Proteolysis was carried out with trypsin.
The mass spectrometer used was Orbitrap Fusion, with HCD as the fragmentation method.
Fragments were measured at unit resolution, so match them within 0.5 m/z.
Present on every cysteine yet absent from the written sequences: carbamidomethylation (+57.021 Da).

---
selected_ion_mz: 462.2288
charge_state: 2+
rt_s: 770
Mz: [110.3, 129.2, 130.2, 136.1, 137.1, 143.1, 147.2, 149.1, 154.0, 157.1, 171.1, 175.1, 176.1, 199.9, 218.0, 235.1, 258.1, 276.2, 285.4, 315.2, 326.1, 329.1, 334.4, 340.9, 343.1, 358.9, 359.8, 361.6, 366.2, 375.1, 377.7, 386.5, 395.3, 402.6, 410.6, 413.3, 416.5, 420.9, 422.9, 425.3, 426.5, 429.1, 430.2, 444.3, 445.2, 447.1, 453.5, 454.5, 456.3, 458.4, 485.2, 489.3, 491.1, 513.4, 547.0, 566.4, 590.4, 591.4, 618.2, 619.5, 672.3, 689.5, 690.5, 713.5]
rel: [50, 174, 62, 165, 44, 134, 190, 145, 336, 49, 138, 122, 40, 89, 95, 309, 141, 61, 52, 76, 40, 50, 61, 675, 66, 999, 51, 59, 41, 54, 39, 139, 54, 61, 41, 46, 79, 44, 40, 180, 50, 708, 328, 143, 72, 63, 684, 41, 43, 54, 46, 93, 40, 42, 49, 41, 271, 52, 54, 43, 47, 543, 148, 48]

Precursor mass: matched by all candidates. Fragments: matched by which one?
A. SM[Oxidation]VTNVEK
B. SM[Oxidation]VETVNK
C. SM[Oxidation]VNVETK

The answer is A.

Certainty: very strong
Fragment annotation:
129.2  y1-H2O
147.2  y1
235.1  b2
276.2  y2
453.5  p-H2O(2+)
489.3  y4
590.4  y5
591.4  y5 M+1
689.5  y6
690.5  y6 M+1